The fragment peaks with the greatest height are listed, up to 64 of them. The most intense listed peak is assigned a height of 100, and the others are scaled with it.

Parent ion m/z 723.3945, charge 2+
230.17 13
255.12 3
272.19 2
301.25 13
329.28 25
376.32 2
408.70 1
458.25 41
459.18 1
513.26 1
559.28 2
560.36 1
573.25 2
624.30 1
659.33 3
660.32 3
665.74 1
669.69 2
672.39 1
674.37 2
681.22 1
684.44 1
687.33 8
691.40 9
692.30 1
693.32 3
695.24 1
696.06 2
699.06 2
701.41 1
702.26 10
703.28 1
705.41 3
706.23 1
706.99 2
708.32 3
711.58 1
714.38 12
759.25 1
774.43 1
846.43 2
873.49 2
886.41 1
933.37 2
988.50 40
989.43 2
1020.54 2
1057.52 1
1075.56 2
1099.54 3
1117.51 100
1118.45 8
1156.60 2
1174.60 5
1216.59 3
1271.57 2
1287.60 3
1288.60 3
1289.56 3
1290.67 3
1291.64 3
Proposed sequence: [TMT6plex]-VPSSSSVDSVPR [confident]
Modifications: a TMT 6/10/11-plex tag on the N-terminus; Elemental formula: C58[13C]4H105N16[15N]O22; Theoretical neutral mass: 1444.7725 Da; Mass error: +1.4 ppm; Bonds covered: 9 of 11; Observed mass: 1444.774 Da
Peak identities: 255.12 (y2-17); 272.19 (y2); 301.25 (a1); 329.28 (b1); 458.25 (y4); 459.18 (y4 isotope); 659.33 (a5); 687.33 (b5); 714.38 (precursor-18^2+); 774.43 (b6); 873.49 (b7); 933.37 (y9); 988.50 (b8); 989.43 (b8 isotope); 1020.54 (y10); 1075.56 (b9); 1099.54 (y11-18); 1117.51 (y11); 1118.45 (y11 isotope); 1156.60 (b10-18); 1174.60 (b10)

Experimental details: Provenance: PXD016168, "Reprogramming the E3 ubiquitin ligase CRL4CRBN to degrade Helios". In terms of species, the sample is from Homo sapiens. Sample conditions: run type: fraction series; strain: Jurkat; material: cells; health: T-cell acute lymphoblastic leukemia cell line; time: 4 hours; tmt channels: vehicle (DMSO) x3, ALV1 1 µM, ALV2 1 µM; fraction: 2. Proteins were proteolysed with trypsin. These are CID spectra acquired on Orbitrap Fusion Lumos. The fragment scans are low resolution (about ±0.5 m/z).